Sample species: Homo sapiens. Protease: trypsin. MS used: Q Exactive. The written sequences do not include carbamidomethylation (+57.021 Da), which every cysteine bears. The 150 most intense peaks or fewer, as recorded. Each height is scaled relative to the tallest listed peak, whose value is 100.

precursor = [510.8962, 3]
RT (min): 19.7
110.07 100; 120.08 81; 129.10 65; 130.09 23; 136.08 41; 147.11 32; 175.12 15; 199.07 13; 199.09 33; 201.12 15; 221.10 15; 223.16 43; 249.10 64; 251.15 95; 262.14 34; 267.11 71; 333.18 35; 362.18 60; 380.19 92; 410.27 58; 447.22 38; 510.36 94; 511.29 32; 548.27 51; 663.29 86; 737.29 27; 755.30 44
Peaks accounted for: 147.11 [y1 +K]; 262.14 [y2 +D]; 333.18 [y3 +A]; 447.22 [y4 +N]; 548.27 [y5 +T]; 663.29 [y6 +D]; 267.11 [b2 +EH]; 380.19 [b3 +I]; 755.30 [b6 +MED]; 129.10 [y1-H2O]; 130.09 [y1-NH3]; 249.10 [b2-H2O]; 362.18 [b3-H2O]; 737.29 [b6-H2O]; 223.16 [int HI-CO]; 251.15 [int HI]; 110.07 [imm(H)]
Rank 1: EHIMEDLDTNADK
Assignment confidence: 99%
Mods: none; Formula: C62H99N17O26S; Share of listed intensity explained: 71%; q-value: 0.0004; Source protein: Protein S100-A9 (S100A9, P06702)